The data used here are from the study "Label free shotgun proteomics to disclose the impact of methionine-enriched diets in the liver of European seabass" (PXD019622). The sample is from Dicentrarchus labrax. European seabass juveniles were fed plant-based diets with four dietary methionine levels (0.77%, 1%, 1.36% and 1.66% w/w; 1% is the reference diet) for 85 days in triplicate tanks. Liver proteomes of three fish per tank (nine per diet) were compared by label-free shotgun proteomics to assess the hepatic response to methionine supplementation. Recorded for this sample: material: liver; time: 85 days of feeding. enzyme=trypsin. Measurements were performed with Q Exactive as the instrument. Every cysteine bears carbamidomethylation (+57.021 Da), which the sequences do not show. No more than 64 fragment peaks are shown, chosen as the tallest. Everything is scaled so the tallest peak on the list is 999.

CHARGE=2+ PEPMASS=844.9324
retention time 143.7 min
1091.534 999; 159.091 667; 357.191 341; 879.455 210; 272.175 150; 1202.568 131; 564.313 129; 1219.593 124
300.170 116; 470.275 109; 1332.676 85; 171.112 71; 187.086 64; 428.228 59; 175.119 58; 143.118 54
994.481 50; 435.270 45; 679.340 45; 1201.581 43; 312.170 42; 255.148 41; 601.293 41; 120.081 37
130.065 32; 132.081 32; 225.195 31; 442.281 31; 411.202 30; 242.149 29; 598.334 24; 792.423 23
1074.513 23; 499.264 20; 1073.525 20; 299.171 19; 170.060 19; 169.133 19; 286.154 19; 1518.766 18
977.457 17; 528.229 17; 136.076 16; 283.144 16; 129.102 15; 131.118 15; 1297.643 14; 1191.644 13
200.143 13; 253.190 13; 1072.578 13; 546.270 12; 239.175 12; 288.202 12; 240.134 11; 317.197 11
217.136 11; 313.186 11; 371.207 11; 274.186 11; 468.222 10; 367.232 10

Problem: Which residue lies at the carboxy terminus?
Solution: That is arginine (R).

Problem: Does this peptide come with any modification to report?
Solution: No modification to report.

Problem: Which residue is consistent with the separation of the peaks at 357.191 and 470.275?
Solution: Difference 113.084, in line with leucine or isoleucine (L/I) (residue mass 113.084).

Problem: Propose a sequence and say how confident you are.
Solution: AVWLQPDSLDEFLR (0.99)

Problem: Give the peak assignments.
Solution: 120.081 [Imm-F]; 143.118 [a2]; 159.091 [Imm-W]; 171.112 [b2]; 175.119 [y1]; 242.149 [internal-LQ]; 272.175 [internal-WL-CO]; 286.154 [internal-VW]; 288.202 [y2]; 300.170 [internal-WL]; 357.191 [b3]; 428.228 [internal-WLQ]; 435.270 [y3]; 442.281 [a4]; 470.275 [b4]; 528.229 [internal-PDSLD]; 546.270 [y9++]; 564.313 [y4]; 598.334 [b5]; 601.293 [y10-H2O++]; 679.340 [y5]; 792.423 [y6]; 879.455 [y7]; 977.457 [y8-NH3]; 994.481 [y8]; 1073.525 [y9-H2O]; 1074.513 [y9-NH3]; 1091.534 [y9]; 1201.581 [y10-H2O]; 1202.568 [y10-NH3]; 1219.593 [y10]; 1332.676 [y11]; 1518.766 [y12]

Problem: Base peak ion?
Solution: m/z 1091.534 = y9; the last 9 residues (PDSLDEFLR), charge 1+.

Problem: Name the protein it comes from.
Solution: Xanthine dehydrogenase/oxidase (A0A8C4EW54), residues 218 to 231; number of other genes with the same peptide: 3.

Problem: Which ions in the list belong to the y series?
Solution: y1, y2, y3, y4, y5, y6, y7, y8, y9, y10, y11 and y12.

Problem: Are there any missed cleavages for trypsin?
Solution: It has none.